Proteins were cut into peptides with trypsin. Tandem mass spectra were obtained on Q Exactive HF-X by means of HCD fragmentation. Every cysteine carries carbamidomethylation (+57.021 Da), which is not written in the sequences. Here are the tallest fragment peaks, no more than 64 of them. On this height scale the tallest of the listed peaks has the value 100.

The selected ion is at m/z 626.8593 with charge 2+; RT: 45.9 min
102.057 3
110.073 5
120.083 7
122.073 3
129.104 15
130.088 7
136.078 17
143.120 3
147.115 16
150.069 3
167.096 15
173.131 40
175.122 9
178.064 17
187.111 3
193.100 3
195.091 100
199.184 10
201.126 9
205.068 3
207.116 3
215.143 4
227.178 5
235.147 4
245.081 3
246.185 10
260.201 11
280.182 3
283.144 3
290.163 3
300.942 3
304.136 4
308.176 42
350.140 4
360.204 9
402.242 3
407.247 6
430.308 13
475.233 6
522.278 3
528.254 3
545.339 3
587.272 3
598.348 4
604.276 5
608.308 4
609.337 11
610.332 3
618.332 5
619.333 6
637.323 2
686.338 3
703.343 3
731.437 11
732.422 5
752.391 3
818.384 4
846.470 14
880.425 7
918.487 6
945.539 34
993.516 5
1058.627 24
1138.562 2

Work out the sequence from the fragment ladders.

Taking the precursor at m/z 626.8593 with its charge of 2+, we get a neutral mass of 1251.704 Da.

Starting from water plus a proton (19.018), the y series reads from the C-terminus:
y1 147.115: +128.097 = K
y2 260.201: +113.086 = L/I
y4 430.308: +170.107 = possibly A + V, or G + L/I (order not shown)
y5 545.339: +115.031 = D
y? 731.437: +186.098 = possibly W, or S + V (order not shown)
y? 846.470: +115.033 = D
y? 945.539: +99.069 = V
y? 1058.627: +113.088 = L/I
Whole peptide (MH+) minus the last y ion: 194.08 = possibly G + H (order not shown)

Series: b; read from: N-terminus; start: a proton (1.007):
b2 195.091: +194.084 = possibly G + H (order not shown)
b3 308.176: +113.085 = L/I
b4 407.247: +99.071 = V
b5 522.278: +115.031 = D
b? 880.425: +358.147 = a gap that this step does not resolve
b? 993.516: +113.091 = L/I
Last b ion to MH+ minus water: 241.18 = possibly K + L/I (order not shown)

b 880.425 plus y 430.308 differs from the neutral mass plus two protons by 57.01 = G

Putting the steps together: (194.084 Da)LVD(186.098 Da)DGLLK. This is not a full sequence. Mass does not tell L from I, so L stands for either.

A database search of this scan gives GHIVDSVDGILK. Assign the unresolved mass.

- GH: calculated 194.080, observed 194.084
- SV: calculated 186.100, observed 186.098
Peptide mass: 1251.682 Da (calculated).

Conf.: secure, 99%
Annotation: 147.12 = y1, 260.20 = y2, 430.31 = y4, 545.34 = y5, 731.44 = y7, 846.47 = y8, 945.54 = y9, 1058.63 = y10, 598.35 = y11++, 195.09 = b2, 308.18 = b3, 407.25 = b4, 522.28 = b5, 880.43 = b9, 993.52 = b10, 129.10 = y1-H2O, 130.09 = y1-NH3, 290.16 = b3-H2O, 167.10 = a2, 280.18 = a3, 187.11 = int(SV), 199.18 = int(IL-CO), 227.18 = int(IL), 110.07 = imm. H